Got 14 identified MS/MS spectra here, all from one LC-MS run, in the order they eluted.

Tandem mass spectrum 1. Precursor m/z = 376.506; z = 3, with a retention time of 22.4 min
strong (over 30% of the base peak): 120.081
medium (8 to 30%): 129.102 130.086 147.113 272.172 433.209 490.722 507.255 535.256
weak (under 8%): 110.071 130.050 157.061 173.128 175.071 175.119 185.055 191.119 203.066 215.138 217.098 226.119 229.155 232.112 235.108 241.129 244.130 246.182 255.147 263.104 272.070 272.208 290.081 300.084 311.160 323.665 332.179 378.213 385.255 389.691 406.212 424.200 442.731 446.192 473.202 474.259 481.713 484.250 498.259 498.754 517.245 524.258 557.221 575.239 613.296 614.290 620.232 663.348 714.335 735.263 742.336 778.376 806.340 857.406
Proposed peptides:
1) FDSDKEC[+57.0215]VK [almost certain, 99%]
PTMs: carbamidomethylation on C7; Elemental formula: C47H74N12O18S; Monoisotopic mass: 1126.4965 Da
Peak annotations: y1 = 147.113 | y2 = 246.182 | y3 = 406.212 | y4 = 535.256 | y5 = 663.348 | y5²⁺ = 332.179 | y6 = 778.376 | y6²⁺ = 389.691 | y7²⁺ = 433.209 | y8²⁺ = 490.722 | b2 = 263.104 | y1-H2O = 129.102 | y1-NH3 = 130.086 | y2-NH3 = 229.155 | y4-H2O = 517.245 | y5-NH3²⁺ = 323.665 | y7-H2O²⁺ = 424.200 | y8-H2O²⁺ = 481.713 | a2 = 235.108 | int(DS-CO) = 175.071 | int(DS-H2O) = 185.055 | int(DS) = 203.066 | int(DK) = 244.130 | int(EC[+57.0215]-H2O) = 272.070 | int(EC[+57.0215]) = 290.081 | int(DSDK) = 446.192 | Imm-F = 120.081

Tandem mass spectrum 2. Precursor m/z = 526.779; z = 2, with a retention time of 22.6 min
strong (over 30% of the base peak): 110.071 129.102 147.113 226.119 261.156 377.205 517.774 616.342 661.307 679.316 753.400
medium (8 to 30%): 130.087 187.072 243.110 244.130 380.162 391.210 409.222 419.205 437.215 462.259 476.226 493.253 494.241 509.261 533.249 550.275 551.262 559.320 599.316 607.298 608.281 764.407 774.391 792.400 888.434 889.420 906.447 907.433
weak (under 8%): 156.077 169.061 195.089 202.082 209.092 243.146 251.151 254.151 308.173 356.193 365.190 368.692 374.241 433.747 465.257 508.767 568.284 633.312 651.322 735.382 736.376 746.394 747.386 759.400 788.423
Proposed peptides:
1) EGIHGGQLNK [almost certain, 99%]
PTMs: none; Elemental formula: C44H73N15O15; Monoisotopic mass: 1051.5411 Da
Peak annotations: y1 = 147.113 | y2 = 261.156 | y3 = 374.241 | y5 = 559.320 | y6 = 616.342 | y7 = 753.400 | y7²⁺ = 377.205 | y8²⁺ = 433.747 | y9²⁺ = 462.259 | b2 = 187.072 | b4 = 437.215 | b5 = 494.241 | b6 = 551.262 | b7 = 679.316 | b8 = 792.400 | b9 = 906.447 | y1-H2O = 129.102 | y1-NH3 = 130.087 | y2-H2O = 243.146 | y2-NH3 = 244.130 | y6-NH3 = 599.316 | y7-NH3 = 736.376 | y7-NH3²⁺ = 368.692 | b2-H2O = 169.061 | b4-H2O = 419.205 | b5-H2O = 476.226 | b6-H2O = 533.249 | b7-H2O = 661.307 | b8-H2O = 774.391 | b9-H2O = 888.434 | b9-NH3 = 889.420 | a4 = 409.222 | a7 = 651.322 | a8 = 764.407 | p-H2O²⁺ = 517.774 | int(HG) = 195.089 | int(GGQ) = 243.110 | int(IH) = 251.151 | int(GIH) = 308.173 | int(QLN) = 356.193 | Imm-H = 110.071

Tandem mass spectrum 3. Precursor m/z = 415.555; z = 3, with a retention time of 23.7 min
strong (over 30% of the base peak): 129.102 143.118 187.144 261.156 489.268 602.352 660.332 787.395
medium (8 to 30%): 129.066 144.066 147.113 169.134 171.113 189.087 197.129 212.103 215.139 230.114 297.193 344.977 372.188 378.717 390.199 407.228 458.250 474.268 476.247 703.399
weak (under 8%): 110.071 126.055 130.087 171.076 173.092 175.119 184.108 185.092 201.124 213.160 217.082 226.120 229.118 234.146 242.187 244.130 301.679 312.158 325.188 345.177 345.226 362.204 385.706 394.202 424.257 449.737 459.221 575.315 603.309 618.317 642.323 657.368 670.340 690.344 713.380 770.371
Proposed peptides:
1) DTIKPDVNQSK [almost certain, 99%]
PTMs: none; Elemental formula: C52H89N15O20; Monoisotopic mass: 1243.6408 Da
Peak annotations: y1 = 147.113 | y2 = 234.146 | y3 = 362.204 | y4 = 476.247 | y5 = 575.315 | y6 = 690.344 | y7 = 787.395 | y7²⁺ = 394.202 | y8²⁺ = 458.250 | b2 = 217.082 | b6 = 670.340 | y1-H2O = 129.102 | y1-NH3 = 130.087 | y3-NH3 = 345.177 | y3-NH3²⁺ = 173.092 | y4-NH3 = 459.221 | y4-NH3²⁺ = 230.114 | y7-NH3 = 770.371 | y8-NH3²⁺ = 449.737 | b3-H2O = 312.158 | a2 = 189.087

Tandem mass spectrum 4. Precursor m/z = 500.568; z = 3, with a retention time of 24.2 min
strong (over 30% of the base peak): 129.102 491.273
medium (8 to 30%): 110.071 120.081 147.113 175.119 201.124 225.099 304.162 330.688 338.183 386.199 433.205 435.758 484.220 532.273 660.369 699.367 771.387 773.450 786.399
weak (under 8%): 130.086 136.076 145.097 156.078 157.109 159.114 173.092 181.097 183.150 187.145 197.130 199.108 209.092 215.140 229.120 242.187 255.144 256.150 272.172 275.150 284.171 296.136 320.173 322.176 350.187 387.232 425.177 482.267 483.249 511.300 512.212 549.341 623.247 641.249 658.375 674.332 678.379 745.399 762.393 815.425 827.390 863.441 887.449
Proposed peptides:
1) SHAESENSFNIHK [almost certain, 99%]
PTMs: none; Elemental formula: C63H94N20O23; Monoisotopic mass: 1498.6801 Da
Peak annotations: y1 = 147.113 | y2 = 284.171 | y4 = 511.300 | y4²⁺ = 256.150 | y5 = 658.375 | y6 = 745.399 | b2 = 225.099 | b3 = 296.136 | b4 = 425.177 | b5 = 512.212 | b6 = 641.249 | y1-H2O = 129.102 | y1-NH3 = 130.086 | b6-H2O = 623.247 | Imm-H = 110.071 | Imm-F = 120.081

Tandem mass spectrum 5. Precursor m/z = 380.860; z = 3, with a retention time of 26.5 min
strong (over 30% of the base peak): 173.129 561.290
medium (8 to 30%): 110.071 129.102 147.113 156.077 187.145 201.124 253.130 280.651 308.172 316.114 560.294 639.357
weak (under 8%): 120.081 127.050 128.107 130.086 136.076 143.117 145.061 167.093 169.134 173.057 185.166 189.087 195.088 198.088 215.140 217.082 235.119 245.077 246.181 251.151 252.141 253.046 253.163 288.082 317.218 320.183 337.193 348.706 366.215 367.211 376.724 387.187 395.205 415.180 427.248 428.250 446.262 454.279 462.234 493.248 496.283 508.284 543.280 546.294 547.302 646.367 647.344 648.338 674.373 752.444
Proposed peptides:
1) DGDTLGQHGIK [almost certain, 99%]
PTMs: none; Elemental formula: C47H77N15O18; Monoisotopic mass: 1139.5571 Da
Peak annotations: y1 = 147.113 | y3 = 317.218 | y4 = 454.279 | y6 = 639.357 | y6²⁺ = 320.183 | y7 = 752.444 | y7²⁺ = 376.724 | y8²⁺ = 427.248 | b2 = 173.057 | b3 = 288.082 | y1-H2O = 129.102 | y1-NH3 = 130.086 | a2 = 145.061 | Imm-H = 110.071

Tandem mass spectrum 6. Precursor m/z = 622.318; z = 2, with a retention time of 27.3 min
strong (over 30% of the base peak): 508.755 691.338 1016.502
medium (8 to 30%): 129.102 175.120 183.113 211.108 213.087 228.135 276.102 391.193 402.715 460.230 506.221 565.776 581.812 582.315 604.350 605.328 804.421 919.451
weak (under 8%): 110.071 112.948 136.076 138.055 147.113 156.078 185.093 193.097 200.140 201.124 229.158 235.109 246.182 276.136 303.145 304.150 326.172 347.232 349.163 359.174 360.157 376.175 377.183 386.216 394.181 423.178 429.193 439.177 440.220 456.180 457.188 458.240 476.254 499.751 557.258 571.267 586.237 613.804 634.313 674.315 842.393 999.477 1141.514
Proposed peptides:
1) LNPDIGKDTDR [almost certain, 99%]
PTMs: none; Elemental formula: C51H86N16O20; Monoisotopic mass: 1242.6204 Da
Peak annotations: y1 = 175.120 | y3 = 391.193 | y4 = 506.221 | y5 = 634.313 | y6 = 691.338 | y7 = 804.421 | y7²⁺ = 402.715 | y8 = 919.451 | y8²⁺ = 460.230 | y9 = 1016.502 | y9²⁺ = 508.755 | y10²⁺ = 565.776 | b2 = 228.135 | y6-NH3 = 674.315 | y9-NH3 = 999.477 | y9-H2O²⁺ = 499.751 | y10-NH3²⁺ = 557.258 | b2-NH3 = 211.108 | a2 = 200.140 | p-NH3²⁺ = 613.804 | int(PD-CO) = 185.093 | int(PD) = 213.087 | int(PDI) = 326.172

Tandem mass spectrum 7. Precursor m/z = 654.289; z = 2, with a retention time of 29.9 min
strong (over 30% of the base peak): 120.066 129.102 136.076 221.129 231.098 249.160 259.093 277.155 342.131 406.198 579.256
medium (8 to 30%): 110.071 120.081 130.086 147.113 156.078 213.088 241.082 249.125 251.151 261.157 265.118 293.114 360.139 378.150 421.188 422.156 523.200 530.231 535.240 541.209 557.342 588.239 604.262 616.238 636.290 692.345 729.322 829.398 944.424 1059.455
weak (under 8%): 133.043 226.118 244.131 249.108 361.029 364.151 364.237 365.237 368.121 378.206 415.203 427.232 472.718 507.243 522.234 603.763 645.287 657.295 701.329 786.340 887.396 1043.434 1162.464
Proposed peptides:
1) TFDDHLGTC[+57.0215]NK [almost certain, 99%]
PTMs: carbamidomethylation on C9; Elemental formula: C54H82N16O20S; Monoisotopic mass: 1306.5612 Da
Peak annotations: y1 = 147.113 | y2 = 261.157 | y3 = 421.188 | y4 = 522.234 | y5 = 579.256 | y6 = 692.345 | y7 = 829.398 | y7²⁺ = 415.203 | y8 = 944.424 | y8²⁺ = 472.718 | y9 = 1059.455 | y9²⁺ = 530.231 | y10²⁺ = 603.763 | b2 = 249.125 | b3 = 364.151 | b5 = 616.238 | b6 = 729.322 | b7 = 786.340 | b8 = 887.396 | y1-H2O = 129.102 | y1-NH3 = 130.086 | y2-NH3 = 244.131 | y7-H2O²⁺ = 406.198 | a2 = 221.129 | a5 = 588.239 | a6 = 701.329 | p-H2O²⁺ = 645.287 | int(DDH) = 368.121 | Imm-H = 110.071 | Imm-F = 120.081 | Imm-C(cam) = 133.043 | y10²⁺ M+1 = 604.262

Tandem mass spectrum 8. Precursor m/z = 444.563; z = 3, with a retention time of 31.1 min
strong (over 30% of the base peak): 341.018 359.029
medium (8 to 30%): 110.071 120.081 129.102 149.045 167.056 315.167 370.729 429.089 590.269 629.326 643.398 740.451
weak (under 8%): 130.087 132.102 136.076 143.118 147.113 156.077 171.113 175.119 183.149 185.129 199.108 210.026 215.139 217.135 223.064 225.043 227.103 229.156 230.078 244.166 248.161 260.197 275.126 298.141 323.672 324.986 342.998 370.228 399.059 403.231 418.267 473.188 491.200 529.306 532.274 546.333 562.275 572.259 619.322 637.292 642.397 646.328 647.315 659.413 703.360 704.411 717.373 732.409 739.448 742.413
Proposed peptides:
1) HHDTVLPEVER [almost certain, 99%]
PTMs: none; Elemental formula: C57H90N18O19; Monoisotopic mass: 1330.6630 Da
Peak annotations: y1 = 175.119 | y3 = 403.231 | y4 = 532.274 | y5 = 629.326 | y5²⁺ = 315.167 | y6 = 742.413 | b2 = 275.126 | b4 = 491.200 | b5 = 590.269 | b6 = 703.360 | b4-H2O = 473.188 | b5-H2O = 572.259 | a5 = 562.275 | Imm-H = 110.071

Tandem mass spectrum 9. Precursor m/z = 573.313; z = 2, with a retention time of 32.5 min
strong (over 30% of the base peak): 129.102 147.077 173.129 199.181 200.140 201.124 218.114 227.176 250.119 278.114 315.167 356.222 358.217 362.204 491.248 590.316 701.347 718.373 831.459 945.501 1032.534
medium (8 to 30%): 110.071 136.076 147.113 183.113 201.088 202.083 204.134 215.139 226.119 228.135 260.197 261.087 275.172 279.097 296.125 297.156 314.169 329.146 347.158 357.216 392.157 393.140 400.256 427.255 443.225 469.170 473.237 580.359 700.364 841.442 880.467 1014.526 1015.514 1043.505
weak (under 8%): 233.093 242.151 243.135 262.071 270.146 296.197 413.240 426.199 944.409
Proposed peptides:
1) ISNIQVESAGK [almost certain, 99%]
PTMs: none; Elemental formula: C48H84N14O18; Monoisotopic mass: 1144.6088 Da
Peak annotations: y1 = 147.113 | y2 = 204.134 | y3 = 275.172 | y4 = 362.204 | y5 = 491.248 | y6 = 590.316 | y7 = 718.373 | y8 = 831.459 | y9 = 945.501 | y10 = 1032.534 | b2 = 201.124 | b3 = 315.167 | y1-H2O = 129.102 | y5-H2O = 473.237 | y7-H2O = 700.364 | y7-NH3 = 701.347 | y10-H2O = 1014.526 | y10-NH3 = 1015.514 | b2-H2O = 183.113 | b3-H2O = 297.156 | a2 = 173.129 | int(NI-CO) = 200.140 | int(SN) = 202.083 | int(NI) = 228.135 | int(IQ) = 242.151 | int(SNIQ) = 443.225

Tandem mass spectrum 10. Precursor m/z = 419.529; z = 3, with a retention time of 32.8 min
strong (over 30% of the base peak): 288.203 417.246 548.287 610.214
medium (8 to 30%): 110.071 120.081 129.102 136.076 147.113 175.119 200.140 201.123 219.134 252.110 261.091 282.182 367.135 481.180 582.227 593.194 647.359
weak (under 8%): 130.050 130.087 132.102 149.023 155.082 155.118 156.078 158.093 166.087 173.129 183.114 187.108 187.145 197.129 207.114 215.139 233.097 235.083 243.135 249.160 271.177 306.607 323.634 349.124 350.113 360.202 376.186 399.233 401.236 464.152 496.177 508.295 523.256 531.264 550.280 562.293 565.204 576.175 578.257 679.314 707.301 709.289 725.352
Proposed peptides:
1) NHDNEVMELR [almost certain, 99%]
PTMs: none; Elemental formula: C50H81N17O19S; Monoisotopic mass: 1255.5615 Da
Peak annotations: y1 = 175.119 | y2 = 288.203 | y3 = 417.246 | y4 = 548.287 | y5 = 647.359 | b2 = 252.110 | b3 = 367.135 | b4 = 481.180 | b6 = 709.289 | y1-NH3 = 158.093 | y2-NH3 = 271.177 | y3-H2O = 399.233 | y4-NH3 = 531.264 | b2-NH3 = 235.083 | b3-H2O = 349.124 | b3-NH3 = 350.113 | b4-NH3 = 464.152 | b5-NH3 = 593.194 | int(EL-CO) = 215.139 | int(ME-CO) = 233.097 | int(EL) = 243.135 | int(ME) = 261.091 | int(HDNE) = 496.177 | Imm-H = 110.071

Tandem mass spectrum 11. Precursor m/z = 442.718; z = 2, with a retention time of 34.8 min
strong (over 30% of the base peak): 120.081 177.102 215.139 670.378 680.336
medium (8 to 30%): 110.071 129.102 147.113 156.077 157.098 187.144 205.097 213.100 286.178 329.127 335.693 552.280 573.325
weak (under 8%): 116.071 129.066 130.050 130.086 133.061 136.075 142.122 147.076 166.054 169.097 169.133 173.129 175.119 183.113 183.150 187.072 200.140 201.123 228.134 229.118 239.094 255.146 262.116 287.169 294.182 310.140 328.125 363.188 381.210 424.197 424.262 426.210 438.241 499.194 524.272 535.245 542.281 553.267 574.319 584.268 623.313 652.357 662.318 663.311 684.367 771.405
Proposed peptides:
1) GFGANGSFK [almost certain, 99%]
PTMs: none; Elemental formula: C40H57N11O12; Monoisotopic mass: 883.4188 Da
Peak annotations: y1 = 147.113 | y2 = 294.182 | y3 = 381.210 | y4 = 438.241 | y5 = 552.280 | y6 = 623.313 | y7 = 680.336 | b2 = 205.097 | b3 = 262.116 | y1-H2O = 129.102 | y1-NH3 = 130.086 | y5-NH3 = 535.245 | y7-H2O = 662.318 | y7-NH3 = 663.311 | a2 = 177.102 | Imm-F = 120.081

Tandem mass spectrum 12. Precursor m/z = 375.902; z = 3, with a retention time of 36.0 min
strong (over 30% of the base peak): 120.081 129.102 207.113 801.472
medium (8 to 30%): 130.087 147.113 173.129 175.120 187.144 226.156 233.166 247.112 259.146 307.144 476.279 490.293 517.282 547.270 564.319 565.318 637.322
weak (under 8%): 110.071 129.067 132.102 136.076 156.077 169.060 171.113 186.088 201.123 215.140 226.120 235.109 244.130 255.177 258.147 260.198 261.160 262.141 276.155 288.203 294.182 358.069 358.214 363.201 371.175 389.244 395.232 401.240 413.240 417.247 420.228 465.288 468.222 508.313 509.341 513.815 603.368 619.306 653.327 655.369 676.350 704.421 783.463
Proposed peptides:
1) VPKPTITIEK [almost certain, 99%]
PTMs: none; Elemental formula: C52H92N12O15; Monoisotopic mass: 1124.6805 Da
Peak annotations: y1 = 147.113 | y2 = 276.155 | y3 = 389.244 | y4 = 490.293 | y5 = 603.368 | y6 = 704.421 | y7 = 801.472 | y7²⁺ = 401.240 | y8²⁺ = 465.288 | y9²⁺ = 513.815 | y1-H2O = 129.102 | y1-NH3 = 130.087 | y2-H2O = 258.147 | y7-H2O = 783.463 | int(PTIT) = 413.240 | int(PTITIE) = 655.369

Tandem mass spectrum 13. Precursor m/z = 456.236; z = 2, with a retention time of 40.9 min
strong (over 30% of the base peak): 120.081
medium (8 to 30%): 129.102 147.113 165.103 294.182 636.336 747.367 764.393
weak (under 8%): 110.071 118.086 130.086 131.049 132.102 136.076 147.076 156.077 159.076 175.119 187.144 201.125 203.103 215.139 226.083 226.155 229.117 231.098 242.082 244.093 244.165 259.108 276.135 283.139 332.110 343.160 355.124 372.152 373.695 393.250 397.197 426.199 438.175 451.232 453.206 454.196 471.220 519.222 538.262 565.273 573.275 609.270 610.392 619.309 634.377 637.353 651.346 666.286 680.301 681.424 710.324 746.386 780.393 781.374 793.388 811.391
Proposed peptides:
1) FQNEVFK [almost certain, 98%]
PTMs: none; Elemental formula: C43H62N10O12; Monoisotopic mass: 910.4549 Da
Peak annotations: y1 = 147.113 | y2 = 294.182 | y3 = 393.250 | y5 = 636.336 | y6 = 764.393 | b2 = 276.135 | b4 = 519.222 | y1-H2O = 129.102 | y1-NH3 = 130.086 | y5-NH3 = 619.309 | y6-H2O = 746.386 | y6-NH3 = 747.367 | y6-H2O²⁺ = 373.695 | b2-NH3 = 259.108 | int(EV-CO) = 201.125 | int(NE-H2O) = 226.083 | int(EV) = 229.117 | int(NE) = 244.093 | int(NEV) = 343.160 | int(QNE) = 372.152 | int(QNEV) = 471.220 | Imm-F = 120.081

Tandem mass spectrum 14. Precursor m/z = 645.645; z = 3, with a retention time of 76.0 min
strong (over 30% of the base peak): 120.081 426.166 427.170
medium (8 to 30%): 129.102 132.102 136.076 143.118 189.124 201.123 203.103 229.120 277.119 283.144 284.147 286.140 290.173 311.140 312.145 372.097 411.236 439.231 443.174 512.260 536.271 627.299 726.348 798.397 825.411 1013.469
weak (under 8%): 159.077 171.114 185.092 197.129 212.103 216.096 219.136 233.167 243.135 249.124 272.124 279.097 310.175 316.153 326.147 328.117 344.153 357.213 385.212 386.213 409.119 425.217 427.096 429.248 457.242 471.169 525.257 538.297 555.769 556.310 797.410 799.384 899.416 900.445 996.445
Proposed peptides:
1) KYVYGDVPNTFDPEYK [highly likely, 90%]
PTMs: none; Elemental formula: C91H127N19O28; Monoisotopic mass: 1933.9098 Da
Peak annotations: y2 = 310.175 | y4 = 536.271 | y5²⁺ = 326.147 | y7 = 899.416 | y8 = 1013.469 | y9²⁺ = 555.769 | b6 = 726.348 | b7 = 825.411 | y1-H2O = 129.102 | y8-NH3 = 996.445 | int(GDV) = 272.124 | Imm-F = 120.081 | Imm-Y = 136.076

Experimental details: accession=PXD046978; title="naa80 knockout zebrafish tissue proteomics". The sample was taken from Danio rerio. Experimental condition: material: gut; genotype: wild type. Digest: trypsin. Precursors were fragmented using HCD; instrument: Orbitrap Exploris 480.